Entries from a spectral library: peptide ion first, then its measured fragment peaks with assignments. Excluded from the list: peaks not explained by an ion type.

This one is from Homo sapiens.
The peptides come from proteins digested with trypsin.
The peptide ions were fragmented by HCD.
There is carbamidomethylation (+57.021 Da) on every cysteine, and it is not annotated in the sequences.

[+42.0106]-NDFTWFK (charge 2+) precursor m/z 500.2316
120.081 ... 100 imm(F)
129.066 ... 40 a1+
129.102 ... 18 y1-H2O+
130.086 ... 20 y1-NH3+
147.113 ... 56 y1+
157.061 ... 10 b1+
159.092 ... 54 imm(W)
244.093 ... 9 a2+
260.140 ... 10 internal TW-CO
272.088 ... 30 b2+
288.134 ... 23 internal TW
294.182 ... 87 y2+
435.203 ... 10 internal FTW
480.260 ... 55 y3+
581.309 ... 91 y4+
728.379 ... 77 y5+
Confidence: firm, 99%

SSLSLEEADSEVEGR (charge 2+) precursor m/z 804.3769
102.055 ... 10 imm(E)
173.129 ... 23 internal SL-CO
175.072 ... 11 b2+
175.119 ... 16 y1+
187.072 ... 10 internal AD
201.124 ... 30 internal SL
215.139 ... 8 internal LE-CO
232.141 ... 23 y2+
243.134 ... 10 internal LE
259.092 ... 6 internal EE
270.145 ... 34 b3-H2O+
288.156 ... 13 b3+
330.167 ... 8 internal SLE
357.177 ... 32 b4-H2O+
361.184 ... 17 y3+
375.188 ... 21 b4+
459.211 ... 6 internal SLEE
460.249 ... 14 y4+
470.263 ... 13 b5-H2O+
589.299 ... 11 y5+
617.321 ... 6 b6+
676.327 ... 36 y6+
791.354 ... 49 y7+
795.366 ... 7 prec-H2O++
799.378 ... 5 b8-H2O+
862.391 ... 59 y8+
973.421 ... 13 y9-H2O+
991.434 ... 82 y9+
1001.437 ... 6 b10-H2O+
1102.466 ... 14 y10-H2O+
1120.477 ... 100 y10+
1233.562 ... 38 y11+
1302.582 ... 6 y12-H2O+
1320.594 ... 38 y12+
Confidence: firm, 99%